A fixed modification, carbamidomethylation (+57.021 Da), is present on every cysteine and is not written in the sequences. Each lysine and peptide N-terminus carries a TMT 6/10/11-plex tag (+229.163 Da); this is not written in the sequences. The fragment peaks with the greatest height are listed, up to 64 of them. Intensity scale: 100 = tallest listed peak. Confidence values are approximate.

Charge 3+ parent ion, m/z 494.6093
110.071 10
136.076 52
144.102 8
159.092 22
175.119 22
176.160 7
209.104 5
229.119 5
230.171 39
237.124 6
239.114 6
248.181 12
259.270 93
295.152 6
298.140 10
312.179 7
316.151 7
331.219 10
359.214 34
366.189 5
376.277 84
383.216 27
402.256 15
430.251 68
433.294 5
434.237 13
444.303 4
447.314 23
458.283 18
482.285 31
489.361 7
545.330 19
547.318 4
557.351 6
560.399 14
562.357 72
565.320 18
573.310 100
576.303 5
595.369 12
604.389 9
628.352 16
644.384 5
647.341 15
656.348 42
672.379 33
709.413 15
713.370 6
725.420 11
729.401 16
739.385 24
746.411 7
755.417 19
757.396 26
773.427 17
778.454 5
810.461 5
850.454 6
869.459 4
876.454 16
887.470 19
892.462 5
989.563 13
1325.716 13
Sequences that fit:
#1 EAPETYWK, 0.90
Formula: C64[13C]8H106N12[15N]2O19 | Error: +6.3 ppm | Bond coverage: 6 of 7 | From protein: Putative Rieske 2Fe-2S iron-sulfur protein YhfW (yhfW, O07622) | Protein's organism: Bacillus subtilis | Observed mass: 1480.806 Da
Annotation: 376.277 (y1 +K) | 562.357 (y2 +W) | 725.420 (y3 +Y) | 359.214 (b1 +E) | 430.251 (b2 +A) | 656.348 (b4 +PE) | 757.396 (b5 +T) | 545.330 (y2-17) | 739.385 (b5-18) | 331.219 (a1) | 402.256 (a2) | 628.352 (a4) | 729.401 (a5) | 298.140 (APE internal) | 136.076 (Imm-Y) | 159.092 (Imm-W) | 230.171 (intact tag)

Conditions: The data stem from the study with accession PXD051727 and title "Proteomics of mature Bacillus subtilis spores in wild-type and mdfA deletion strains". Sample: Bacillus subtilis PY79. Enzymatic digestion was performed using trypsin. Analysis was carried out on Orbitrap Fusion.